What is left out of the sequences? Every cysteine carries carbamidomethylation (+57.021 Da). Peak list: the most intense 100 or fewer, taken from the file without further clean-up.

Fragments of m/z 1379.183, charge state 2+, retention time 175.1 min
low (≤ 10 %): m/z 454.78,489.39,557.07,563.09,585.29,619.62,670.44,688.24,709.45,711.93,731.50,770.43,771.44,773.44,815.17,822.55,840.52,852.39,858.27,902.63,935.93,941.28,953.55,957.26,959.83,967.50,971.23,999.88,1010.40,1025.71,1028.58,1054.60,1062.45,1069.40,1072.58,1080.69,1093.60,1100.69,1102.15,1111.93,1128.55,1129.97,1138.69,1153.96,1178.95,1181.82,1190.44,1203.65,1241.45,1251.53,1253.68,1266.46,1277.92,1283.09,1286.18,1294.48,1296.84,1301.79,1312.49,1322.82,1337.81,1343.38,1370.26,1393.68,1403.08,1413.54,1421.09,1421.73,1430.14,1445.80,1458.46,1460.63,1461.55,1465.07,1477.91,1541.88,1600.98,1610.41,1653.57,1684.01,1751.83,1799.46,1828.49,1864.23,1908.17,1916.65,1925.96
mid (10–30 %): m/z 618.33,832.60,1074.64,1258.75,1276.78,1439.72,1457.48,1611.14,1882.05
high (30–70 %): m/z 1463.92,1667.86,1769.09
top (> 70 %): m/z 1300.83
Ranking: {"STLSLTCLITGFYPEEIDVEWQR": "99%"}
PTMs: only the fixed ones | Monoisotopic mass: 2756.3367 Da | Bonds covered: 11 of 22 | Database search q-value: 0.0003 | Observed mass: 2756.351 Da | Residues whose order the peaks leave open: S1-L8, E16-I17, D18-V19, W21-R23
Annotation:
y10 1300.83
y11 1463.92
y14 1769.09
y13 1667.86
y12 1611.14
y15 1882.05
b12-H2O 1276.78
y6 832.60
b13-H2O 1439.72
y4 618.33
y8 1074.64
b17 1925.96
y3 489.39
y10 iso1 1301.79
y11-H2O 1445.80
b6-H2O 585.29
b10-H2O 1072.58
y14-NH3 1751.83
b15 1684.01
y11 iso1 1465.07
b12-H2O iso1 1277.92
b17-H2O 1908.17
y9 1203.65

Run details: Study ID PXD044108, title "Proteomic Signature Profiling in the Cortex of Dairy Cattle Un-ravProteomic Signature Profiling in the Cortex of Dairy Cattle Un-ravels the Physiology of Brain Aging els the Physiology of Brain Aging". The sample analysed here came from Bos taurus. Experimental condition: material: brain cortex; health: healthy; treatment: aged (16-24 years). For digestion, trypsin was used. MS instrument: LTQ Orbitrap | fragmentation: CID. MS2 resolution: low (0.5 m/z tolerance).